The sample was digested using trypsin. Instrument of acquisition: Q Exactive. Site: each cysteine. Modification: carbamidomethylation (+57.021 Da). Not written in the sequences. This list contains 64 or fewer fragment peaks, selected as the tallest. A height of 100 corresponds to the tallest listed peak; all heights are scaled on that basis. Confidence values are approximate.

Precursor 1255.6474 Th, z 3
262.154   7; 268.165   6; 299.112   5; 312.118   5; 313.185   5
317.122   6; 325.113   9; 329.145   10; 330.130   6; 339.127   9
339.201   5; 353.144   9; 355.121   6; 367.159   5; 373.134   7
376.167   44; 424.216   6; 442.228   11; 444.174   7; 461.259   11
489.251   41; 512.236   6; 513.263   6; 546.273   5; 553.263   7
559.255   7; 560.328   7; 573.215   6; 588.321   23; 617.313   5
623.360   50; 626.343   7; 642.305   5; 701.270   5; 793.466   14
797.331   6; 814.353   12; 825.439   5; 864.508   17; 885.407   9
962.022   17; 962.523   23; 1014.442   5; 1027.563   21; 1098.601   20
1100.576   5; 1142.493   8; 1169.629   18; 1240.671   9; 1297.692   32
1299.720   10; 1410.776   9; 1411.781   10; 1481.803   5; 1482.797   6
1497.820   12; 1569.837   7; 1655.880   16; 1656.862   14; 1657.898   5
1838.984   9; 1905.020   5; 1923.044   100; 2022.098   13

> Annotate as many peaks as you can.
- y_20, 1923.044
- y_5, 623.360
- PFM internal, 376.167
- IPFM internal, 489.251
- y_13, 1297.692
- PFMIV internal, 588.321
- y_20^2 iso1, 962.523
- y_9, 1027.563
- y_10, 1098.601
- y_11, 1169.629
- y_8, 864.508
- y_20^2, 962.022
- y_17, 1655.880
- y_7, 793.466
- y_21, 2022.098
- b_8, 814.353
- AEQL internal, 442.228
- y_14 iso1, 1411.781
- AEQ internal, 329.145
- y_14, 1410.776
- y_12, 1240.671
- b_12, 1142.493
- b_4, 373.134
- b_5, 444.174
- b_8-NH3, 797.331
- PGISSA internal, 513.263
- b_6, 573.215
- GIP internal, 268.165
- b_4-H2O, 355.121
- y_15 iso1, 1482.797
- EEA internal, 330.130
- AGIP internal, 339.201
- b_10, 1014.442
- QLA internal, 313.185
- y_20-H2O, 1905.020
- EEA-H2O internal, 312.118
- y_15, 1481.803
- b_7, 701.270

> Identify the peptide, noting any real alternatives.
GGEEAEQLAEAGIPFMIVPGISSALGAAAYAGIPLTHR
Confidence in the match: very high

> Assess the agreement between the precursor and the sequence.
The calculated m/z comes out at 1255.6487, for an error of -1.1 ppm.

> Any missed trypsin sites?
No missed sites.